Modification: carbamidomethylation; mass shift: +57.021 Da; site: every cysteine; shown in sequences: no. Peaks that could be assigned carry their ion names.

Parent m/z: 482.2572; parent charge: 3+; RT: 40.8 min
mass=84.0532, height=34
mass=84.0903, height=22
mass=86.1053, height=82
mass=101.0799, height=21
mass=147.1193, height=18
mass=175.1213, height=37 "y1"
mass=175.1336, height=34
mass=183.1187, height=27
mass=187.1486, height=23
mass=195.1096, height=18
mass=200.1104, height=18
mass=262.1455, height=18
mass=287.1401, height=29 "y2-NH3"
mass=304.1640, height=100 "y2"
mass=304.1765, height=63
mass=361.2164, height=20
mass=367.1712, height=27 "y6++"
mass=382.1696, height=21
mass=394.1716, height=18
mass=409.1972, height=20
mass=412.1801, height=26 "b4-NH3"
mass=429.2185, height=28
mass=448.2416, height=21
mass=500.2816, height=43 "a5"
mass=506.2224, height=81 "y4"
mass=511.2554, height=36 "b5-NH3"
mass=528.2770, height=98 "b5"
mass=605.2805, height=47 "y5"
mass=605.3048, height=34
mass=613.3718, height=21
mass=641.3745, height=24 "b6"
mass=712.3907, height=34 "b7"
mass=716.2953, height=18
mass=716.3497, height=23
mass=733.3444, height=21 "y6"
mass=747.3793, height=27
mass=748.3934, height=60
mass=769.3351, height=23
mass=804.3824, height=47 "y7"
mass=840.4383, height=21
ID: KGDQVIAQVSDER
Match probability: 99%
Alternatives: none found
Mods: none | Intensity explained: 47% | Cleavages seen: 7 of 12 | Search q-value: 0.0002 | Source protein: Alanine--tRNA ligase (alaS, P56452) | Residues: 535-547 | Species: Helicobacter pylori

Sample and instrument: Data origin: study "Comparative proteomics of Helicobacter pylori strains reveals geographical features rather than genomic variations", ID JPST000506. Recorded for this sample: organism: Helicobacter pylori. The proteins had been digested by trypsin.